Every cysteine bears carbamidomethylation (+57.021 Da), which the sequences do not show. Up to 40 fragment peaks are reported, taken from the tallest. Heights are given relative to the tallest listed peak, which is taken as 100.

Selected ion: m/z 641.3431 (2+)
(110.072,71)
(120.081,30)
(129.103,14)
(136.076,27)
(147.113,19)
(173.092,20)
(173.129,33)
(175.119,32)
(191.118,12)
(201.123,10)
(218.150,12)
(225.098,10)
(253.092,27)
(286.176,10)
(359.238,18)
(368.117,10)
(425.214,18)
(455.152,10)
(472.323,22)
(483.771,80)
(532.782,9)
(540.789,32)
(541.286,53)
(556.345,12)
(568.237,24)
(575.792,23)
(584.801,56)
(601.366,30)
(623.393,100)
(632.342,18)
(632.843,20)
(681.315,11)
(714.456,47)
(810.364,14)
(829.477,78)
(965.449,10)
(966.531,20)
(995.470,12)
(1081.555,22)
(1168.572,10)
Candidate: LSDHDIELALR, almost certain, 99%
Precursor error: -0.6 ppm; Matched intensity: 68%; Backbone bonds with an ion: 9 of 10; Observed mass: 1280.672 Da
Identified fragments: immonium H 110.072 | a2 173.129 | y1 175.119 | b2 201.123 | DH-CO internal 225.098 | DH internal 253.092 | y3 359.238 | DHD internal 368.117 | SDHD internal 455.152 | y4 472.323 | y8^2+ 483.771 | y9^2+ 541.286 | b5 568.237 | y10-H2O^2+ 575.792 | y10^2+ 584.801 | y5 601.366 | precursor-H2O^2+ 632.342 | precursor-H2O^2+ iso1 632.843 | b6 681.315 | y6 714.456 | b7 810.364 | y7 829.477 | y8 966.531 | y9 1081.555

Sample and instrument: Peptides were generated by digestion with trypsin. Spectra from Q Exactive HF, fragmentation method HCD.